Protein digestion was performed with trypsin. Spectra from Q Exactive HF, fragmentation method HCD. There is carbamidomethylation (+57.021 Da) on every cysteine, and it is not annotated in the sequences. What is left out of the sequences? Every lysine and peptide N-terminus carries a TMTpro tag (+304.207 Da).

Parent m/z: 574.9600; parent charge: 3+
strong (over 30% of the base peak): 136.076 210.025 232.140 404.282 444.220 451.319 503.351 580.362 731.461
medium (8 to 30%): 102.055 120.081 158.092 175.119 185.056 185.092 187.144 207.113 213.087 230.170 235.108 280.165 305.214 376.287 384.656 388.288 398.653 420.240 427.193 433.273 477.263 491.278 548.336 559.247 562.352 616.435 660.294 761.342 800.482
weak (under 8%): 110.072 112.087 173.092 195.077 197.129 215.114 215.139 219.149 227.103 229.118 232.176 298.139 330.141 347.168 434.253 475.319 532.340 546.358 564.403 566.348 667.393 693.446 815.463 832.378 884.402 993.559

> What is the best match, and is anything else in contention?
* VVIDCATTDPDGR, 99%

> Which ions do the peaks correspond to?
112.087 imm R-NH3, 158.092 y_1-NH3, 173.092 internal-AT, 175.119 y_1, 185.092 internal-DP-CO, 213.087 internal-DP, 215.114 y_2-NH3, 229.118 internal-ID, 232.140 y_2, 305.214 intact tag, 330.141 y_3-NH3, 347.168 y_3, 376.287 a_1, 404.282 b_1, 427.193 y_4-NH3, 444.220 y_4, 503.351 b_2, 559.247 y_5, 616.435 b_3, 660.294 y_6, 731.461 b_4, 761.342 y_7, 832.378 y_8

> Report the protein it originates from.
ATP-citrate synthase alpha chain protein 3 (ACLA-3, O80526), residues 319 to 331; the same sequence is also encoded elsewhere (other genes: 2).

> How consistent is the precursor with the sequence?
m/z (calc) = 574.9599; error = +0.2 ppm.

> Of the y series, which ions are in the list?
y1, y2, y3, y4, y5, y6, y7 and y8.

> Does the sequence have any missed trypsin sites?
No, none.